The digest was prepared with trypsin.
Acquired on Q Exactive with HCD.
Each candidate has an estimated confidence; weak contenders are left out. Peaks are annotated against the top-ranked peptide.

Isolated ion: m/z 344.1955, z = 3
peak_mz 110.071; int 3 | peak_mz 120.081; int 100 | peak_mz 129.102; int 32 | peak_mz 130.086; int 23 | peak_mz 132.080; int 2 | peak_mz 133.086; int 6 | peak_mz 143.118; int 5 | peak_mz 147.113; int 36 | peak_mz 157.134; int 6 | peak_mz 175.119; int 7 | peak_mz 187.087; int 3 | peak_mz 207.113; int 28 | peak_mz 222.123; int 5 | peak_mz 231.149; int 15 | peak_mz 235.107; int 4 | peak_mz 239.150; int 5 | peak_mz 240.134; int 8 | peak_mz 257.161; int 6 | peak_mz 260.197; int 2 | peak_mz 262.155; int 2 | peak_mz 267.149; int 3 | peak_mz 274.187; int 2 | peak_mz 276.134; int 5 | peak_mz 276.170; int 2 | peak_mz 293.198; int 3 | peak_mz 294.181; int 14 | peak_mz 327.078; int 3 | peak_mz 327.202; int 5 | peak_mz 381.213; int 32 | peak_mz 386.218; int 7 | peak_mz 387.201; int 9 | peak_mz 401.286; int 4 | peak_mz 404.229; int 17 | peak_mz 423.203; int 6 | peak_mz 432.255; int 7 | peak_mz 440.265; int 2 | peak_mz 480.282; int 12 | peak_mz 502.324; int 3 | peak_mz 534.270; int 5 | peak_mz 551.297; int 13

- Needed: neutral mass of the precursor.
  1029.565 Da, found by subtracting 1.00728 from the m/z and multiplying the difference by 3.

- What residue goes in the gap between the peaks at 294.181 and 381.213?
  The difference is 87.032, which corresponds to serine (S), residue mass 87.032.

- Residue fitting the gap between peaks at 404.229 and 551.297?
  A gap of 147.068 fits phenylalanine (F), residue mass 147.068.

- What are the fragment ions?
  120.081 [b2-H2O²⁺]; 147.113 [y1]; 381.213 [y3]; 129.102 [y1-H2O]; 207.113 [SF-CO internal]; 130.086 [y1-NH3]; 404.229 [b3]; 294.181 [y2]; 551.297 [b4]; 480.282 [y4]; 387.201 [b3-NH3]; 240.134 [b2-NH3]; 386.218 [b3-H2O]; 257.161 [b2]; 423.203 [QFF internal]; 534.270 [b4-NH3]; 276.134 [QF internal]; 239.150 [b2-H2O]; 235.107 [SF internal]; 267.149 [b4-H2O²⁺]; 276.170 [y2-H2O]

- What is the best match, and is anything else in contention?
  1) KQFFVSFK (firm, 99%)

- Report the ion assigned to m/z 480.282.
  The ion at m/z 480.282 is y4, corresponding to the last 4 residues (VSFK), charge 1+.

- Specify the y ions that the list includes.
  y1, y2, y3 and y4.

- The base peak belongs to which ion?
  The ion b2-H2O²⁺ accounts for m/z 120.081: the first 2 residues (KQ), charge 2+ after loss of water.